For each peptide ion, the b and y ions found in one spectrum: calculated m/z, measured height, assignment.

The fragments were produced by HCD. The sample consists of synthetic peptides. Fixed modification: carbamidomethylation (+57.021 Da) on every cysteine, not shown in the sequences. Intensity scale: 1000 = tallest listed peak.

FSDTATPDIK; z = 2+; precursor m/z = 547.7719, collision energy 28
147.113: 100 "y1+"; 235.108: 450 "b2+"; 260.197: 340 "y2+";
350.135: 150 "b3+"; 375.224: 40 "y3+"; 451.182: 110 "b4+";
472.277: 640 "y4+"; 522.219: 50 "b5+"; 573.324: 380 "y5+";
623.267: 40 "b6+"; 644.361: 430 "y6+"; 745.409: 440 "y7+";
835.347: 10 "b8+"; 860.436: 1000 "y8+"; 947.468: 690 "y9+"

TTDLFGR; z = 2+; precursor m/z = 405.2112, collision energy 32
203.103: 130 "b2+"; 232.140: 150 "y2+"; 318.130: 60 "b3+";
379.209: 410 "y3+"; 492.293: 630 "y4+"; 607.320: 1000 "y5+";
708.367: 220 "y6+"

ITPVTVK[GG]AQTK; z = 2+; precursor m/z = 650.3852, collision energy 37
147.113: 120 "y1+"; 215.139: 150 "b2+"; 248.160: 150 "y2+";
376.219: 70 "y3+"; 445.259: 30 "y7++"; 447.256: 290 "y4+";
543.319: 200 "y9++"; 689.394: 710 "y5+"; 788.462: 230 "y6+";
889.510: 1000 "y7+"; 988.579: 240 "y8+"; 1085.631: 270 "y9+"

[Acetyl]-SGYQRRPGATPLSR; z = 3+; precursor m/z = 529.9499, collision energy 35
175.119: 560 "y1+"; 236.648: 250 "y4++"; 262.151: 100 "y2+";
350.135: 80 "b3+"; 375.235: 120 "y3+"; 395.701: 530 "b6++";
399.727: 80 "y8++"; 472.288: 1000 "y4+"; 477.778: 170 "y9++";
508.257: 100 "b9++"; 558.781: 780 "b10++"; 573.336: 150 "y5+";
644.373: 120 "y6+"; 663.849: 420 "b12++"; 701.394: 200 "y7+";
707.365: 310 "b13++"; 798.447: 480 "y8+"

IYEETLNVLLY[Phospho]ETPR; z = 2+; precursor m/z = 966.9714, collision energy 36
175.119: 260 "y1+"; 272.172: 450 "y2+"; 277.155: 330 "b2+";
373.219: 230 "y3+"; 406.197: 160 "b3+"; 502.262: 160 "y4+";
745.292: 370 "y5+"; 858.376: 620 "y6+"; 971.460: 1000 "y7+";
1070.528: 470 "y8+"; 1184.571: 780 "y9+"; 1297.655: 290 "y10+";
1398.703: 240 "y11+"

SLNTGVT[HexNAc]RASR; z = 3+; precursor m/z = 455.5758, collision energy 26
201.123: 90 "b2+"; 475.257: 90 "y7++"; 525.781: 150 "y8++";
572.304: 40 "b6+"; 582.802: 1000 "y9++"; 639.344: 20 "y10++"